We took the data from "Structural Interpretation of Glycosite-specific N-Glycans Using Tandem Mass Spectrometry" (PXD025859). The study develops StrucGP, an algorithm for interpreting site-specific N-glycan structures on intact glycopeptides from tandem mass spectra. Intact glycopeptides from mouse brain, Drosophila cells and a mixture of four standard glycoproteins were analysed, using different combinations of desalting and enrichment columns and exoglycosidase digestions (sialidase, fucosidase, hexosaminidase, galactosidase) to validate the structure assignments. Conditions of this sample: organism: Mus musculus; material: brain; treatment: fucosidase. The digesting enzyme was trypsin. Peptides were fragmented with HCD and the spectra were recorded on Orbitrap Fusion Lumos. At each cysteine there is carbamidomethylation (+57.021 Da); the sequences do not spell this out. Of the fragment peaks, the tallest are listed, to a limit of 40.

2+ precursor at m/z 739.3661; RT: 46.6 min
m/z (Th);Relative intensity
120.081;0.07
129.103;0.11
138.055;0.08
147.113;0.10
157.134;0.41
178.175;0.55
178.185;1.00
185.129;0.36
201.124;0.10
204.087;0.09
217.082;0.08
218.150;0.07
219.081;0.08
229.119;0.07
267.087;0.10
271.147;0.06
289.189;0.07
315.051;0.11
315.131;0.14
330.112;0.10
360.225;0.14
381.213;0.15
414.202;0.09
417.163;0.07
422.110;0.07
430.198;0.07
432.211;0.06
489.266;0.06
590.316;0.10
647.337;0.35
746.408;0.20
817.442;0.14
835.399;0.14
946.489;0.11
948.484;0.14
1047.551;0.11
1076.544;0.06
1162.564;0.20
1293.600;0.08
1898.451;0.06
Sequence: AIMSEEAVGTEAAAK
P(correct): 99%
Formula: C61H104N16O24S
Calculated mass: 1476.7130 Da
Precursor mass error: +3.1 ppm
Bond coverage: 12 of 14
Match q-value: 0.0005
Protein: Consortin (Cnst, Q8CBC4)
Observed mass: 1476.718 Da
Stretches of unproven order: A1-I2, S4-E5
Fragment assignments:
129.103  y1-H2O
147.113  y1
157.134  a2
185.129  b2
201.124  y2-NH3
217.082  int. SE
218.150  y2
219.081  int. MS
289.189  y3
360.225  y4
417.163  int. SEEA
489.266  y5
590.316  y6
647.337  y7
746.408  y8
817.442  y9
946.489  y10
1162.564  y12
1293.600  y13
Likely co-fragmented peptide: SSGTVVLAQCTVEK/2 at m/z 739.88, with b5 432.211, y7 835.399, y8 948.484, y9 1047.551